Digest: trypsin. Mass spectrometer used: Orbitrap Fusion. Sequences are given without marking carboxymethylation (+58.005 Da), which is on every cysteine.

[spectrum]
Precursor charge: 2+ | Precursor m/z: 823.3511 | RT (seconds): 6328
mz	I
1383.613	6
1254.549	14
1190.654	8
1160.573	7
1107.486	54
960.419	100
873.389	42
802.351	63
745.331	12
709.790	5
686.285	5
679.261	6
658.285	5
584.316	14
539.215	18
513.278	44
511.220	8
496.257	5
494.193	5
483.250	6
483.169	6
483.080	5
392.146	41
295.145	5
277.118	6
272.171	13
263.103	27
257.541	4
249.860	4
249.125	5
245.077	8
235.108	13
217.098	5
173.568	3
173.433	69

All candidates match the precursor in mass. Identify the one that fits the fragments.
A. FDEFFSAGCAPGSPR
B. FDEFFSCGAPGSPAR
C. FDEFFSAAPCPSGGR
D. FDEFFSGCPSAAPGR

A

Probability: 99%
Ion assignments:
ion	m/z
a_2	235.108
DE internal	245.077
EF-CO internal	249.125
b_2	263.103
y_2	272.171
EF internal	277.118
FF internal	295.145
b_3	392.146
y_5-NH3	496.257
a_4	511.220
y_5	513.278
b_4	539.215
y_6	584.316
a_5	658.285
b_5	686.285
y_7	745.331
y_8	802.351
y_9	873.389
y_10	960.419
y_11	1107.486
y_12	1254.549
y_13	1383.613